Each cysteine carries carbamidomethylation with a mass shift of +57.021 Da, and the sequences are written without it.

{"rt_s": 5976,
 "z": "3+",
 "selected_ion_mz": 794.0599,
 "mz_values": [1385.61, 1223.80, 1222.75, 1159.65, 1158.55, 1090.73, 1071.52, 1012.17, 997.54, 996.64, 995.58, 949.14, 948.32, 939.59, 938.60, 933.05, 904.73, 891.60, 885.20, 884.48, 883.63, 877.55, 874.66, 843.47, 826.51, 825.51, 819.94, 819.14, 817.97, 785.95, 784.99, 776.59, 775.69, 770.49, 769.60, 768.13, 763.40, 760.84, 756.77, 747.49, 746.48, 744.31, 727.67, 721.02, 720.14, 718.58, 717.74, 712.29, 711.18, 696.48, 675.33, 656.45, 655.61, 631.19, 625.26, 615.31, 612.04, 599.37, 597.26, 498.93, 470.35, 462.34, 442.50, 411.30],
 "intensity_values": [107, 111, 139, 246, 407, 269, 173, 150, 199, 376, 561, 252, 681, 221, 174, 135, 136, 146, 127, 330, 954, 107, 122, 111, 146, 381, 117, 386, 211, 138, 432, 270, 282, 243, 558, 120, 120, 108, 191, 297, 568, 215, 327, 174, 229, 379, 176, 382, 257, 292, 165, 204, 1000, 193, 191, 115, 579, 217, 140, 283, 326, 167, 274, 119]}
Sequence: [Acetyl]-ADEKEEVVESPEIHFEPVVR [99%]
Modifications: acetylation on the N-terminus
Monoisotopic mass: 2379.1594 Da
Matched intensity: 59%
Precursor neutral mass: 2379.158 Da
Matched peaks: 442.50 y7^2+ | 470.35 y4 | 498.93 y8^2+ | 597.26 b5-H2O | 599.37 y5 | 612.04 y10^2+ | 615.31 b5 | 655.61 y11^2+ | 675.33 y17^3+ | 720.14 y12^2+ | 744.31 b6 | 746.48 y6 | 747.49 y6 isotope | 756.77 y19^3+ | 769.60 y13^2+ | 817.97 b14^2+ | 819.14 y14^2+ | 843.47 b7 | 874.66 y15-H2O^2+ | 883.63 y15^2+ or y7 | 891.60 b15^2+ | 948.32 y16^2+ | 995.58 b17-H2O^2+ | 996.64 y8 | 997.54 y8 isotope | 1012.17 y17^2+ | 1071.52 b9 | 1158.55 b10 | 1159.65 b10 isotope | 1222.75 y10 | 1223.80 y10 isotope

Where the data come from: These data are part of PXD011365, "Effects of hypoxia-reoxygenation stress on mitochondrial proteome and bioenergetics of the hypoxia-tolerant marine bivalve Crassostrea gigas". In terms of species, the sample is from Magallana gigas. Conditions of this sample: material: gill mitochondria; extract: phosphoprotein-enriched mitochondrial proteins. Enzymatic digestion was performed using trypsin. Ion dissociation was performed by CID. Fragments were measured at unit resolution, so match them within 0.5 m/z.